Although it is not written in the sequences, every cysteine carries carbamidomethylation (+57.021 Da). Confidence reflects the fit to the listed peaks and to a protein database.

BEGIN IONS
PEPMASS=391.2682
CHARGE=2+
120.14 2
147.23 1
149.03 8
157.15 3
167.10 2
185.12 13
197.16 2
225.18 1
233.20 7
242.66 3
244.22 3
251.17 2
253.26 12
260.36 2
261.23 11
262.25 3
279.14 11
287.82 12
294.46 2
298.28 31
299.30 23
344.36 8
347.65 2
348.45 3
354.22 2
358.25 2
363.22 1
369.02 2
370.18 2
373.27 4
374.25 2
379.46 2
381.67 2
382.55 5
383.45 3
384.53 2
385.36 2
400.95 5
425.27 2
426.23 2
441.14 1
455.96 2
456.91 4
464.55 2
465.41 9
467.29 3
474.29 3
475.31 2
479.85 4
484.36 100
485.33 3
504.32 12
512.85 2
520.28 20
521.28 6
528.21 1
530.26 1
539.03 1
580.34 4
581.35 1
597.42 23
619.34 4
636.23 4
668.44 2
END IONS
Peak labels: 484.36: y4, 242.66: y4^2+, 597.42: y5, 185.12: b2, 298.28: b3, 467.29: y4-NH3, 485.33: y4 M+1
Likeliest peptide: LAIPVIR
Match probability: 0.95
Modified residues: none
Precursor mass error: -0.4 ppm
Explained intensity: 42%
Cleavages seen: 2 of 6
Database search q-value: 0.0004
Neutral mass: 780.522 Da

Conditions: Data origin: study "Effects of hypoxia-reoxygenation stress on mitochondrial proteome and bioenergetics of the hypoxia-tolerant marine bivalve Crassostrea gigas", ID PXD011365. Material from Magallana gigas was analysed. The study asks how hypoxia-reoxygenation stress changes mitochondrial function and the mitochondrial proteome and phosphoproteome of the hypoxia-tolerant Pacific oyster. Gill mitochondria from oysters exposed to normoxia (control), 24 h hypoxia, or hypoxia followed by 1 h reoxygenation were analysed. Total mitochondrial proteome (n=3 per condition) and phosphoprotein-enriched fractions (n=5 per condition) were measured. Sample conditions: material: gill mitochondria; extract: phosphoprotein-enriched mitochondrial proteins. Enzyme used for proteolysis: trypsin. Fragment masses are of low resolution, good to about 0.5 m/z.